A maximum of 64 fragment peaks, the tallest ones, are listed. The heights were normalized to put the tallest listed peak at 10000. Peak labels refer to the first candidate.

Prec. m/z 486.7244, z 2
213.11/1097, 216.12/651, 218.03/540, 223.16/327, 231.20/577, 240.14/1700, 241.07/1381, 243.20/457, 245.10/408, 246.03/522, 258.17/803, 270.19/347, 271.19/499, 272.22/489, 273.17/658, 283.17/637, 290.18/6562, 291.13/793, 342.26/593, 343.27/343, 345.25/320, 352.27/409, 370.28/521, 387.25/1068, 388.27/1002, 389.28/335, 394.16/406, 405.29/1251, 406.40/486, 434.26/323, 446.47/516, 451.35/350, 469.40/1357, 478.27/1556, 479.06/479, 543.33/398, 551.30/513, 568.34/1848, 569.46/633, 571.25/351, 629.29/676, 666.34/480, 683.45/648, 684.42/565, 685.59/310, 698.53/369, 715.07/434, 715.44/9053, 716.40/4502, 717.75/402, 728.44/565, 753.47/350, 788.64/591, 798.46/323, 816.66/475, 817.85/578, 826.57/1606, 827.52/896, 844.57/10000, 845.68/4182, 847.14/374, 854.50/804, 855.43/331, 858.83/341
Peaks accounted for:
290.18  y2
715.44  y5
844.57  y6
258.17  b2
683.45  b5
798.46  b6
273.17  y2-NH3
240.14  b2-H2O
666.34  b5-NH3
387.25  b3-H2O or y3-H2O
405.29  y3 or b3
568.34  y4 or b4
716.40  y5 isotope
845.68  y6 isotope
Proposed peptides:
- KEFYDDR [firm]
Molecular formula: C43H61N11O15
Calculated monoisotopic mass: 971.4349 Da
Mass error: -0.6 ppm
Explained intensity: 60%
Neutral mass: 971.434 Da

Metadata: The sample material stems from Arabidopsis thaliana. Sample conditions: genotype: DCS4 overexpression (Flag tag); treatment: immunoprecipitation bait DCS4 (Flag tag). Digestion: trypsin. Run on Orbitrap Fusion, fragmented with HCD. Fragment tolerance: 0.5 m/z.